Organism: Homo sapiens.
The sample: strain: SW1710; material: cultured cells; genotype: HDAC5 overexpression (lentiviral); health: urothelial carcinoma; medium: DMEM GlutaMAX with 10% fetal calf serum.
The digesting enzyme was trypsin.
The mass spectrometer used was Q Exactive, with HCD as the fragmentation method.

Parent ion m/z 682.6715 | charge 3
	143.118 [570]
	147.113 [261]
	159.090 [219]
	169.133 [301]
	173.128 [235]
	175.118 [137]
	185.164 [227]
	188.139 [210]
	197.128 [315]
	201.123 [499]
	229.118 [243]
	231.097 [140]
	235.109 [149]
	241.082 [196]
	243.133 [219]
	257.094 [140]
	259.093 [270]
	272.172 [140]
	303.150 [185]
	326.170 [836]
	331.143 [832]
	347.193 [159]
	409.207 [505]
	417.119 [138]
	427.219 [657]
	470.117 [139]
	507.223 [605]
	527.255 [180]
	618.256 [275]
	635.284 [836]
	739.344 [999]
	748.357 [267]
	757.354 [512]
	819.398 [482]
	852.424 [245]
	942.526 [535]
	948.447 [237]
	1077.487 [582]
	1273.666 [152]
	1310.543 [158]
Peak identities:
b6-H2O+	739.344
int(PVE)	326.170
y5+	635.284
b2+	331.143
int(PVET)	427.219
y4+	507.223
y9+	1077.487
a1+	143.118
b6+	757.354
int(VE-CO)	201.123
y7+	819.398
int(PV)	197.128
int(PV-CO)	169.133
y5-NH3+	618.256
int(EE)	259.093
y6+	748.357
y1+	147.113
b7-H2O+	852.424
int(VE)	229.118
y8+	948.447
int(EE-H2O)	241.082
a2+	303.150
y3+	347.193
int(ET)	231.097
Interpretation: (+57.02)-IC(+57.02)PVETLVEEAIQC(+57.02)AEK
Confidence: probable, 90%
Next best: none close
Monoisotopic mass: 2044.9809 Da | Mass error: +5.7 ppm | Share of listed intensity explained: 75% | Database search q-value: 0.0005 | Source protein: Enoyl-CoA hydratase, mitochondrial (ECHS1, P30084) | Residues: 212-228 | Neutral mass: 2044.993 Da | Order not fixed by the main ion series: I1-C2, P3-T6, L7-V8, A15-E16